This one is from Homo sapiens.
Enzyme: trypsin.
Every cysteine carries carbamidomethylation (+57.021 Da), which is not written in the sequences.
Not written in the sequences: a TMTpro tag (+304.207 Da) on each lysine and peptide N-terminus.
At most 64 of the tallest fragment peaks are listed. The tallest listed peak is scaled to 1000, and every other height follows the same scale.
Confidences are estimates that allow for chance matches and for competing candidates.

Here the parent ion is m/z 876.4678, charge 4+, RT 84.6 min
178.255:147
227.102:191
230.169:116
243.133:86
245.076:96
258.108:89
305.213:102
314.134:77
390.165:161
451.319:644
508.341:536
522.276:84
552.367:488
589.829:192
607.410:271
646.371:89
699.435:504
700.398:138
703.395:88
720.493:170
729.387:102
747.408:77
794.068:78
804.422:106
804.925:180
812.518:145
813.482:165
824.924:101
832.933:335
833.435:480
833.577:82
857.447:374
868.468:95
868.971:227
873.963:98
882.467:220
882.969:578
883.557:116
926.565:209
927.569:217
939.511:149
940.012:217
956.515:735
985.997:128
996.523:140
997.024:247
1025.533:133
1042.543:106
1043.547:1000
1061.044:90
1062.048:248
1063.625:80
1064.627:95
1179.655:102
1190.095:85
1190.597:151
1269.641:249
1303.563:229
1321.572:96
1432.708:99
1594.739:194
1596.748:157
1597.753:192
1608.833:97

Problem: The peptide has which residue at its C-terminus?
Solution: K, lysine.

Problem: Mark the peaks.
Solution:
| m/z | ion |
|---|---|
| 305.213 | whole tag |
| 451.319 | y1+ |
| 552.367 | y2+ |
| 589.829 | b7++ |
| 646.371 | b8++ |
| 699.435 | y3+ |
| 700.398 | b3+ |
| 703.395 | b9++ |
| 747.408 | y10-H2O++ |
| 804.422 | b11++ |
| 804.925 | y11-H2O++ |
| 812.518 | y4+ |
| 813.482 | b4+ |
| 832.933 | b12++ |
| 833.435 | b12++ M+1 |
| 882.467 | b13++ |
| 883.557 | y5+ |
| 926.565 | b5+ |
| 927.569 | b5+ M+1 |
| 939.511 | y14-H2O++ |
| 940.012 | y14-NH3++ |
| 996.523 | b15++ |
| 997.024 | y15-H2O++ |
| 1061.044 | b16++ |
| 1063.625 | b6+ |
| 1064.627 | b6+ M+1 |
| 1608.833 | y11-H2O+ |

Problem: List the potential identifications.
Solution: TFFILHDINSDGVLDEQELEALFTK, 0.99

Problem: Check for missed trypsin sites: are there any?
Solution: No missed sites.

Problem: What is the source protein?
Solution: Nucleobindin-1 (NUCB1, Q02818), residues 247 to 271.